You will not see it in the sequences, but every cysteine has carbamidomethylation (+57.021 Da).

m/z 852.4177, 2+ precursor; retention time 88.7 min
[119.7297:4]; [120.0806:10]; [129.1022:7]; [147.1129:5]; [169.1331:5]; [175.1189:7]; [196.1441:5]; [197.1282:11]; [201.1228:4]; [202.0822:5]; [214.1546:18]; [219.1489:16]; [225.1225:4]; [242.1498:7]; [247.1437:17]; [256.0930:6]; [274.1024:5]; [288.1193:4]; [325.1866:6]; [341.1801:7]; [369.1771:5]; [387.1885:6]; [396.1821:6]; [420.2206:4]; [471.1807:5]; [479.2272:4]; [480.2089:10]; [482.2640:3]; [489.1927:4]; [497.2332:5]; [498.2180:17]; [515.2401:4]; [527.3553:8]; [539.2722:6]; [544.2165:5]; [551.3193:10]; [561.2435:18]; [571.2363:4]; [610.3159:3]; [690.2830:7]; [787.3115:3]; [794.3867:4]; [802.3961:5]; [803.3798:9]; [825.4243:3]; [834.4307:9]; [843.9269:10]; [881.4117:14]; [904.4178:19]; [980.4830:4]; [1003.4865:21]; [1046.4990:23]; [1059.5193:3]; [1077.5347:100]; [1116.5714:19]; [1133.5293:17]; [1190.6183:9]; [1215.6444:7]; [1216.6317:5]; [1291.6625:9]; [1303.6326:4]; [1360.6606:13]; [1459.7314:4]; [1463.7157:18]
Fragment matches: {"y1": 175.1189, "b2": 202.0822, "int. TGE": 288.1193, "int. TGEV": 387.1885, "b5-18": 471.1807, "b5": 489.1927, "y4-17": 544.2165, "y4": 561.2435, "b6-17": 571.2363, "y5": 690.2830, "y7": 904.4178, "y8": 1003.4865, "y9": 1116.5714, "y10": 1215.6444}
Proposed peptide: SNTGEVIVTLEPCER - 99%
Mods: only the fixed ones
Monoisotopic mass: 1702.8196 Da
Precursor mass error: +0.7 ppm
Matched intensity: 21%
Backbone bonds with an ion: 8 of 14
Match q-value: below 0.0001
Source protein: Kinesin-like protein KIF1B (Kif1b, Q60575)
Position in protein: 588-602
Organism: Mus musculus
Measured neutral mass: 1702.821 Da
Residues whose order the peaks leave open: S1-N2, T3-E5, T9-L10, P12-E14

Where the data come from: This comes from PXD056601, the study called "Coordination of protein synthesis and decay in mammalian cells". Source species: Mus musculus. Proteins were subjected to digestion with trypsin. MS/MS on Orbitrap Exploris 480, fragmentation by HCD.